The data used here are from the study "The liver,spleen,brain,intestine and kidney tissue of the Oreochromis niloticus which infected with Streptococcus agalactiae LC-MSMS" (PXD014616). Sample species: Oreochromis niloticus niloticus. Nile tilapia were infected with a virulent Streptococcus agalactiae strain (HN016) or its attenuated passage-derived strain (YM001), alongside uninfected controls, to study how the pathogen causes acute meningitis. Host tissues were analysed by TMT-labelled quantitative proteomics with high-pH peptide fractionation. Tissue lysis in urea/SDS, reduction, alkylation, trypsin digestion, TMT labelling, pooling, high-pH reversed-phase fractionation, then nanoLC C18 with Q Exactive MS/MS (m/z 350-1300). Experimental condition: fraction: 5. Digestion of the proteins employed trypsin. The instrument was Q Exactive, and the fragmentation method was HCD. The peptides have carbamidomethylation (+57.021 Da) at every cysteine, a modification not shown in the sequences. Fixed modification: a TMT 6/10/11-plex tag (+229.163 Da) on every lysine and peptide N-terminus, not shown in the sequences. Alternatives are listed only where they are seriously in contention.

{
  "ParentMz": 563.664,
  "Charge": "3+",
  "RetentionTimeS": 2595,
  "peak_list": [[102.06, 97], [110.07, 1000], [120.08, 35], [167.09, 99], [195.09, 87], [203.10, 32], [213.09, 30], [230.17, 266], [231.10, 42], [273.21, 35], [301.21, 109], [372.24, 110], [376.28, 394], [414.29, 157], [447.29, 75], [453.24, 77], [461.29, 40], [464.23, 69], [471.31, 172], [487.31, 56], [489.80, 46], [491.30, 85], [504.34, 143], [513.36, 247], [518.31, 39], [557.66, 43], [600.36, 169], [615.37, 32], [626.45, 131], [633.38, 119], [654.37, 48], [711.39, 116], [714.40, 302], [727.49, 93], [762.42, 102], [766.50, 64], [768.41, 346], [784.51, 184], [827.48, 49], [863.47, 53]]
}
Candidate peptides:
#1 ALVLTGHGGYDK - 99%
Bond coverage: 11 of 11; Source protein: Vesicle amine transport 1 (VAT1, I3KHF1); Order not fixed by the main ion series: none
Interpreted peaks: 110.07 [imm(H)], 167.09 [int. GH-CO], 195.09 [int. GH], 230.17 [tag ion], 273.21 [a1], 301.21 [b1], 376.28 [y1], 414.29 [b2], 453.24 [y6++], 461.29 [b7++], 489.80 [b8++], 491.30 [y2], 513.36 [b3], 518.31 [b9++], 557.66 [p-H2O+++], 626.45 [b4], 654.37 [y3], 711.39 [y4], 727.49 [b5], 766.50 [b6-H2O], 768.41 [y5], 784.51 [b6]
Further peaks fit a co-eluting peptide: AAVENLTEEQK [z=3] - 372.24 [b2], 471.31 [b3], 504.34 [y2], 600.36 [b4], 633.38 [y3], 714.40 [b5], 762.42 [y4], 827.48 [b6], 863.47 [y5]